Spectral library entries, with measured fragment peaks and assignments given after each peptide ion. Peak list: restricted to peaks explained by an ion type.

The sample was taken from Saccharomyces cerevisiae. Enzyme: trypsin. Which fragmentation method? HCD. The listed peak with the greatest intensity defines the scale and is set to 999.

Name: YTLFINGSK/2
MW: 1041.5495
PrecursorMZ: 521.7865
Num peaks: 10
84.081 425 imm(K-NH3)
86.097 999 imm(L/I)
120.082 625 imm(F)
129.103 716 y1-H2O
130.087 145 y1-NH3
136.077 353 imm(Y)
147.114 225 y1
234.147 116 y2
518.298 295 y5
778.452 79 y7
Reliability: secure, 98%

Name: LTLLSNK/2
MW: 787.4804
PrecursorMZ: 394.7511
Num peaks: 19
74.061 44 imm(T)
84.082 193 imm(K-NH3)
86.097 999 imm(L/I)
87.056 30 imm(N)
129.104 320 y1-H2O
130.088 119 y1-NH3
147.114 184 y1
173.130 22 int LS-CO
187.146 202 a2
197.131 57 b2-H2O
199.183 29 int LL-CO
201.126 25 int LS
215.142 119 b2
227.178 18 int LL
261.159 64 y2
348.193 95 y3
461.278 65 y4
574.364 61 y5
675.412 57 y6
Reliability: probable, 85%
Also possible: ITLLSNK [outside chance, 10%]

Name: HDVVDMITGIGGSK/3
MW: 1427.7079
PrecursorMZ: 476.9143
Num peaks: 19
104.054 218 imm(M)
110.072 164 imm(H)
129.103 182 y1-H2O
147.114 166 y1
228.136 84 int GIG
234.147 103 y2
253.096 240 b2
340.154 86 b6-H2O²⁺
348.192 452 y4
352.166 155 b3
451.236 93 b4
461.277 161 y5
518.298 475 y6
548.252 81 b5-H2O
566.262 721 b5
619.347 999 y7
669.310 122 a6
697.304 612 b6
732.432 101 y8
Reliability: secure, 99%

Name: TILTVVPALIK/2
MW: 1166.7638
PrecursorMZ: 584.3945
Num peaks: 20
84.081 73 imm(K-NH3)
86.097 999 imm(L/I)
129.103 111 y1-H2O
130.087 72 y1-NH3
147.114 135 y1
187.146 980 a2
197.130 125 b2-H2O
215.141 608 b2
260.199 65 y2
282.183 73 int PAL
296.200 78 int VVP
298.215 99 int ALI
328.226 72 b3
395.269 72 int PALI
411.265 52 b4-H2O
541.375 412 y5
640.443 195 y6
739.513 157 y7
840.559 279 y8
953.644 331 y9
Reliability: secure, 99%